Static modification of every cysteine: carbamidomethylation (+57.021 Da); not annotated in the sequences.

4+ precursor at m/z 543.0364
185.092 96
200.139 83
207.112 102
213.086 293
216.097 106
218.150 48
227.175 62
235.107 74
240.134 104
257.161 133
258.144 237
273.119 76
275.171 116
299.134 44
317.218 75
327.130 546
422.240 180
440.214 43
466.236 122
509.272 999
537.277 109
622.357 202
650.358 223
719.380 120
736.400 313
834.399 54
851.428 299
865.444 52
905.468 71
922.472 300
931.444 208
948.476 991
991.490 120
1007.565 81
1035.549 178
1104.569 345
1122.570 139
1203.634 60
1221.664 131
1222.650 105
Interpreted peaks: y2 = 275.171; y3 = 422.240; y4 = 509.272; y5 = 622.357; y6 = 736.400; y7 = 851.428; y8 = 948.476; b2 = 200.139; b4 = 466.236; b5 = 537.277; b6 = 650.358; b8 = 865.444; b9 = 922.472; b10 = 1035.549; b11 = 1122.570; b12 = 1221.664; y2-H2O = 257.161; y2-NH3 = 258.144; y7-NH3 = 834.399; y8-NH3 = 931.444; b7-H2O = 719.380; b11-H2O = 1104.569; b12-H2O = 1203.634; a10 = 1007.565; internal PD-CO = 185.092; internal SF-CO = 207.112; internal PD = 213.086; internal SQ = 216.097; internal SF = 235.107; internal SQG = 273.119; internal PDN = 327.130; internal PDNI = 440.214
Rank 1: AKEHAISQGLSVPDNISFQK [confident]
Monoisotopic mass: 2168.1226 Da
Mass error: -2.8 ppm
Share of listed intensity explained: 92%
Cleavages seen: 15 of 19
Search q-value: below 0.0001
Protein match: Methyltransferase domain-containing protein (SMACR_03852, A0A8S9A3B8)
Measured neutral mass: 2168.116 Da
Order not fixed by the main ion series: A1-K2, E3-H4, S7-Q8, Q19-K20

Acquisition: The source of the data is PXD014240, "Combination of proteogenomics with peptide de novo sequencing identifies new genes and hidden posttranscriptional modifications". The sample under study is from Sordaria macrospora. Experimental condition: strain: R19027 (wild type); genotype: wild type; genome: PRJNA391581; material: mycelium; time: 7 days; medium: BMM liquid medium; method: trypsin digestion, pH 8. Digestion protease: trypsin.